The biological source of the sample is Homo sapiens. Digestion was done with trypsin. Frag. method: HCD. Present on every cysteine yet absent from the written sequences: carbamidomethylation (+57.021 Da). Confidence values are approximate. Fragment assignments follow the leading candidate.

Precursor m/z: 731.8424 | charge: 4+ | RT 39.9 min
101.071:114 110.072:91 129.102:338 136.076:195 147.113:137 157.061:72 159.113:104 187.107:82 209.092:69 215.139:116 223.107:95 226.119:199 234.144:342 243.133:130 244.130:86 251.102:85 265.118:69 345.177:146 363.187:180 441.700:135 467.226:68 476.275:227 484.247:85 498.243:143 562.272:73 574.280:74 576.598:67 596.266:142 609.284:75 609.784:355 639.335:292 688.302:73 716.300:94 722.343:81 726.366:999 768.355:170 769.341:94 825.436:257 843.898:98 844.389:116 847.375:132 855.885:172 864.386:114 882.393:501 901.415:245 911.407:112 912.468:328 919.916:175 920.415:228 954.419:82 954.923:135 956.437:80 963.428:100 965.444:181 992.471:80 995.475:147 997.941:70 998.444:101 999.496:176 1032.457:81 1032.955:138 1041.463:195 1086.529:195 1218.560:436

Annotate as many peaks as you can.
* 147.11 = y1 +K
* 234.14 = y2 +S
* 363.19 = y3 +E
* 476.28 = y4 +L
* 639.34 = y5 +Y
* 726.37 = y6 +S
* 825.44 = y7 +V
* 912.47 = y8 +S
* 999.50 = y9 +S
* 1086.53 = y10 +S
* 843.90 = y15^2+
* 901.42 = y16^2+ +D
* 965.44 = y17^2+ +Q
* 243.13 = b2 +IE
* 467.23 = b4 +SH
* 596.27 = b5 +E
* 768.36 = b7 +TA
* 882.39 = b8 +N
* 441.70 = b8^2+
* 995.48 = b9 +L
* 498.24 = b9^2+
* 562.27 = b10^2+ +Q
* 855.89 = b15^2+
* 919.92 = b16^2+ +Q
* 963.43 = b17^2+ +S
* 129.10 = y1-18
* 345.18 = y3-18
* 956.44 = y17-18^2+
* 864.39 = b8-18
* 847.38 = b15-17^2+
* 911.41 = b16-17^2+
* 954.42 = b17-18^2+
* 954.92 = b17-17^2+
* 997.94 = b18-18^2+
* 1041.46 = b19-18^2+
* 215.14 = a2
* 159.11 = int SV-28
* 187.11 = int SV
* 223.11 = int SY-28
* 251.10 = int SY
* 101.07 = imm Q
* 110.07 = imm H
* 136.08 = imm Y
* 920.42 = b16^2+ M+1
* 998.44 = b18-18^2+ M+1

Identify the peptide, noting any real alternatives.
IESHETANLQDDRNSQSSSVSYLESK, 99%